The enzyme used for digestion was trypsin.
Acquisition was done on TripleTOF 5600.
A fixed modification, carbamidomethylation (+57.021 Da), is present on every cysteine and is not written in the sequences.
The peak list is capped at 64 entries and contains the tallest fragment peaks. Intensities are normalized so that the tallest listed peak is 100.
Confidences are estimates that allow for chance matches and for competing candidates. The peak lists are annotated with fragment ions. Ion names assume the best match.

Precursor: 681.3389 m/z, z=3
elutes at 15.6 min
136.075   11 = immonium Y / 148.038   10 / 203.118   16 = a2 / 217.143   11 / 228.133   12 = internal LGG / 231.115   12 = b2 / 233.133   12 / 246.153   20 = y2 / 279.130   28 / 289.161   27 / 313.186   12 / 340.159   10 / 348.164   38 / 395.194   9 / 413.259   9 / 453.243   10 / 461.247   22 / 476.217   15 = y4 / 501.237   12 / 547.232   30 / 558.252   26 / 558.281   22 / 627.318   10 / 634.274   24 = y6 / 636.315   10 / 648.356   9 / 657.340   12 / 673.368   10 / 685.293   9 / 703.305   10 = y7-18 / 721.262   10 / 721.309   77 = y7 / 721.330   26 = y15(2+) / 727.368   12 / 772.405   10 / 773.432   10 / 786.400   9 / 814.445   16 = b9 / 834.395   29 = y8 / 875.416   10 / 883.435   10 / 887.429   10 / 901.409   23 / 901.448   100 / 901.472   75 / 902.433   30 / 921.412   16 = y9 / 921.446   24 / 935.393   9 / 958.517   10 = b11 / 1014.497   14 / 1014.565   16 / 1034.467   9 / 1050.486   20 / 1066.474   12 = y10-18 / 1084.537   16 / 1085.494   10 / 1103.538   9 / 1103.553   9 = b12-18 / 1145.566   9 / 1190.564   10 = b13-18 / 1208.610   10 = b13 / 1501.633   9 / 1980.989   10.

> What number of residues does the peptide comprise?
Residue count: 21.

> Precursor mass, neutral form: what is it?
Result 2040.995 Da; calc: (m/z − 1.00728) × 3.

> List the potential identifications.
VMLSLGGGVGSYSLSSADDAR (almost certain, 99%)

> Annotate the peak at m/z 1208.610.
m/z 1208.610 represents b13, namely the first 13 residues (VMLSLGGGVGSYS), charge 1+.